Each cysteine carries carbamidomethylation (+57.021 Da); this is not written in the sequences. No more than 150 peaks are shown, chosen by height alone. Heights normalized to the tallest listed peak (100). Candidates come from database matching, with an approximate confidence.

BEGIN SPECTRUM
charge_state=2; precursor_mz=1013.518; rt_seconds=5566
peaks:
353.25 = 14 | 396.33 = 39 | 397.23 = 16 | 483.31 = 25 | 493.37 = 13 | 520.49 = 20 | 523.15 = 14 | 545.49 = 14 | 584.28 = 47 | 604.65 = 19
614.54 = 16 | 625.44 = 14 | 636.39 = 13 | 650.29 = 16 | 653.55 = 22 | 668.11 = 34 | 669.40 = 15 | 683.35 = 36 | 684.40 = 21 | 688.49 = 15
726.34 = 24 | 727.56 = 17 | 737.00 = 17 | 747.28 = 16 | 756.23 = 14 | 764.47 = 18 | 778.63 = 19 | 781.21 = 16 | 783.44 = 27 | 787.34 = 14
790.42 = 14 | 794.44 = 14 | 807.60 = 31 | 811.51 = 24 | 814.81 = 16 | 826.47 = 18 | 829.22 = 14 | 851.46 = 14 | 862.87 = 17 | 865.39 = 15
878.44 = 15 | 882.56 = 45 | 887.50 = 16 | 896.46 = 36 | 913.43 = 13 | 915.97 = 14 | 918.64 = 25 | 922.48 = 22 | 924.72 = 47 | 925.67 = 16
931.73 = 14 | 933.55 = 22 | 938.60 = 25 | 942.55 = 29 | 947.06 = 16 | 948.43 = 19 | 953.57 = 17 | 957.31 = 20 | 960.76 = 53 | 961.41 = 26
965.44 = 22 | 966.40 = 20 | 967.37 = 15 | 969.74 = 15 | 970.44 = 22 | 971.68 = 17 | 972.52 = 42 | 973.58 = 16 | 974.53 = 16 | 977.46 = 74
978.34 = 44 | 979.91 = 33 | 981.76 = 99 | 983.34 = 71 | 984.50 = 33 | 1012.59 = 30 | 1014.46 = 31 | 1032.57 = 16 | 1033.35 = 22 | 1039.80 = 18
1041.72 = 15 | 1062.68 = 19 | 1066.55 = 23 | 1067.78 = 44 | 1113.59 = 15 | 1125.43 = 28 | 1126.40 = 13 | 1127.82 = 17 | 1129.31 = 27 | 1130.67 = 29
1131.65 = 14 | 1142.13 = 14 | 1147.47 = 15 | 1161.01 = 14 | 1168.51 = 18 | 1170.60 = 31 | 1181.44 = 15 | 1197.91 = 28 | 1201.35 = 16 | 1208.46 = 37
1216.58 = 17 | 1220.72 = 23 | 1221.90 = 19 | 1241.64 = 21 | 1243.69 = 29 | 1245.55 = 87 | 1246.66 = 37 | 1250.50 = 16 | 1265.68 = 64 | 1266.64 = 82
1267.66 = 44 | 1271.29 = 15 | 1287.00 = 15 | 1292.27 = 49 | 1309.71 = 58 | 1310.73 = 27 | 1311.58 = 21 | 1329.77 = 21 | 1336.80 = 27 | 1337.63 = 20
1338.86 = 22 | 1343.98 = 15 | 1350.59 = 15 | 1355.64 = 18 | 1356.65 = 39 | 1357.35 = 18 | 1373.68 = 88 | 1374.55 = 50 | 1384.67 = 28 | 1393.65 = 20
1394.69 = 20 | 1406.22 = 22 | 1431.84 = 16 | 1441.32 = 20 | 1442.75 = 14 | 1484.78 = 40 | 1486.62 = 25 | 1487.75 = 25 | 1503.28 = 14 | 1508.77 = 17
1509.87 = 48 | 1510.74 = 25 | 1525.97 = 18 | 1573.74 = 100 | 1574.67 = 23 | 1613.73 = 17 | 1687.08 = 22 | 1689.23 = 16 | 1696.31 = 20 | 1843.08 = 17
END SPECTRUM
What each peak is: y4 at 396.33; y5 at 483.31; y6 at 584.28; a6 at 625.44; b6 at 653.55; y7 at 683.35; y7 13C at 684.40; b7-NH3 at 764.47; y8-NH3 at 794.44; y8 at 811.51; b8-H2O at 878.44; y9 at 882.56; b8 at 896.46; y10 at 983.34; y10 13C at 984.50; y11 at 1130.67; y11 13C at 1131.65; y12 at 1245.55; y12 13C at 1246.66; y13 at 1373.68; y13 13C at 1374.55; b13 at 1442.75; y14 at 1486.62; y14 13C at 1487.75; y15 at 1573.74; y15 13C at 1574.67; b15-NH3 at 1613.73
Peptide: IPEISIQDM[Oxidation]TAQVTSPSGK[Label:13C(6)15N(2)]
Match confidence: very strong, 99%
Calculated monoisotopic mass: 2025.0180 Da; Explained intensity: 25%; Cleavages seen: 12 of 18; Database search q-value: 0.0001; Taxon: Homo sapiens; Observed mass: 2025.021 Da

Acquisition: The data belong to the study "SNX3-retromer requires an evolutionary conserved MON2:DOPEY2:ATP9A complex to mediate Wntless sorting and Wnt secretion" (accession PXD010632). Origin (species): Homo sapiens. SILAC-labelled (light/medium/heavy) RPE-1 cells lysed in NP40 buffer; GFP nanotrap immunoisolation; pooled beads eluted in LDS buffer; SDS-PAGE separation; LC-MS/MS on LTQ Orbitrap Velos. Sample details: strain: RPE-1; material: cell lysate; extract: GFP nanotrap immunoprecipitation; silac channels: GFP (light), GFP-SNX3 (medium), GFP-SNX12 (heavy). Enzyme: trypsin. Run on LTQ Orbitrap Velos, fragmented with CID. Fragments were measured at unit resolution, so match them within 0.5 m/z.